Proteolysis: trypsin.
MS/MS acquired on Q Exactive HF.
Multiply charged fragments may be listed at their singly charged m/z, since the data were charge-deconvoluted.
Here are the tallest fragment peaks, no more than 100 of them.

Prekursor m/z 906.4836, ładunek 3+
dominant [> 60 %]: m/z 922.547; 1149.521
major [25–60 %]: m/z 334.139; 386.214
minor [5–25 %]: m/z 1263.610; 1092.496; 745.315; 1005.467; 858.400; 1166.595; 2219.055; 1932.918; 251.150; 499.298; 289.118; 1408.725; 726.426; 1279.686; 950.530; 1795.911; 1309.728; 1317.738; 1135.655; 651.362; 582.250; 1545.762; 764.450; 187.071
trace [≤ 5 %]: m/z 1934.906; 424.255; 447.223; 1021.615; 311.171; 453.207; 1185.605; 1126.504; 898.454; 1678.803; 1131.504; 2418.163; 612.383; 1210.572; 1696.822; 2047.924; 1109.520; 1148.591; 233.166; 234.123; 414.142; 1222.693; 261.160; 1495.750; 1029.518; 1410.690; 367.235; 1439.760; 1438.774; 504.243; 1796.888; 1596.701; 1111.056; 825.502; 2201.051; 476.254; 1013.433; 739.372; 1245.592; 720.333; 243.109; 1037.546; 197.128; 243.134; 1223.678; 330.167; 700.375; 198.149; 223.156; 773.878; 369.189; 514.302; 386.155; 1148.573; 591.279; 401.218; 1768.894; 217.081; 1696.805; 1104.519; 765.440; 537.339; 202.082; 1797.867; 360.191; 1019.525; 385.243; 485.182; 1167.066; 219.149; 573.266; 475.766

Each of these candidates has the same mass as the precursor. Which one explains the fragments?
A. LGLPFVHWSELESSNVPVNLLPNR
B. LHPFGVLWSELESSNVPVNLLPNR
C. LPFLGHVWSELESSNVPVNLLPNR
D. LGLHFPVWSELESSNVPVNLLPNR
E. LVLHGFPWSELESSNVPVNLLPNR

Candidate B, LHPFGVLWSELESSNVPVNLLPNR.

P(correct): 0.99
Explained peaks:
y8: 922.547
y3: 386.214
b10: 1166.595
b2: 251.150
y4: 499.298
b12: 1408.725
y6: 726.426
b11: 1279.686
b8: 950.530
b16: 1795.911
y12: 1309.728
y10: 1135.655
b6: 651.362
b7: 764.450
internal-PVNL: 424.255
y9: 1021.615
internal-NVP: 311.171
b16++: 898.454
b15-H2O: 1678.803
y5: 612.383
b15: 1696.822
b10-H2O: 1148.591
y11: 1222.693
b13: 1495.750
y13: 1438.774
y7: 825.502
b13-H2O++: 739.372
b9: 1037.546
internal-VP: 197.128
internal-EL: 243.134
internal-SEL: 330.167
a2: 223.156
y3-NH3: 369.189
internal-PFGVL: 514.302
internal-PFGV: 401.218
internal-SE: 217.081
internal-PVNLL: 537.339
internal-SN: 202.082
b8++: 475.766